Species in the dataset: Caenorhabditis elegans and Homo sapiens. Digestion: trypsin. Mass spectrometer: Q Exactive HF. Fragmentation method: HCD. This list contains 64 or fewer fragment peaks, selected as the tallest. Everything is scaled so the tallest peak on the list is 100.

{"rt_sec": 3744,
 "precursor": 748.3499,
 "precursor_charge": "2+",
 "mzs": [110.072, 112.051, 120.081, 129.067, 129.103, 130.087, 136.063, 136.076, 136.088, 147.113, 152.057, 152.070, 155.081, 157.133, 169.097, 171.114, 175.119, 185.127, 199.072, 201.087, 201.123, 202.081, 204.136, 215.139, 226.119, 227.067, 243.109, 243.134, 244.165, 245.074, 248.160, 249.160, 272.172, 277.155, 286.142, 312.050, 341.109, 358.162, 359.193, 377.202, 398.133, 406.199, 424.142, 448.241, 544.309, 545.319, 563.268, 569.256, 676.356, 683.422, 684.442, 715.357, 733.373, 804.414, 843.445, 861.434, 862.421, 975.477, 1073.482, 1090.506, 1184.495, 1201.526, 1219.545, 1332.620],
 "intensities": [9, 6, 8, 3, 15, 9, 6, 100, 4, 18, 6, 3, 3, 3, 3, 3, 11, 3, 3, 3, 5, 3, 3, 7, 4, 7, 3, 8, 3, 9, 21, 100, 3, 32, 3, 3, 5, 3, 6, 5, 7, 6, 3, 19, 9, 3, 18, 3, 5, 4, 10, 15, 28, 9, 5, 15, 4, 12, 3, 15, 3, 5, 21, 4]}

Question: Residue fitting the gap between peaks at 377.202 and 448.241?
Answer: Difference 71.039, in line with alanine (A) (residue mass 71.037).

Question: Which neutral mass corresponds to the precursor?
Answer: 1494.685 Da, i.e. (m/z − 1.00728) × 2.

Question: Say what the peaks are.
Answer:
147.113: y1 +K
248.160: y2 +T
377.202: y3 +E
448.241: y4 +A
563.268: y5 +D
676.356: y6 +L
733.373: y7 +G
804.414: y8 +A
861.434: y9 +G
975.477: y10 +N
1090.506: y11 +D
1219.545: y12 +E
1332.620: y13 +L
277.155: b2 +YL
406.199: b3 +E
129.103: y1-18
130.087: y1-17
359.193: y3-18
715.357: y7-18
1073.482: y11-17
1201.526: y12-18
249.160: a2
129.067: int(GA)
171.114: int(GL)
201.087: int(AE)
215.139: int(LE-28)
243.109: int(NGA)
243.134: int(LE)
286.142: int(GLD)
358.162: int(LED)
136.076: immonium Y

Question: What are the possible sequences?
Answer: {"YLEDNGAGLDAETK": "confident"}

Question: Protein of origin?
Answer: Putative peroxisomal biogenesis factor 19 (prx-19, P34453, Caenorhabditis elegans), residues 171 to 184.

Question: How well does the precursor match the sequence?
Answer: Since the calculated m/z is 748.3492, the error works out to +1.0 ppm.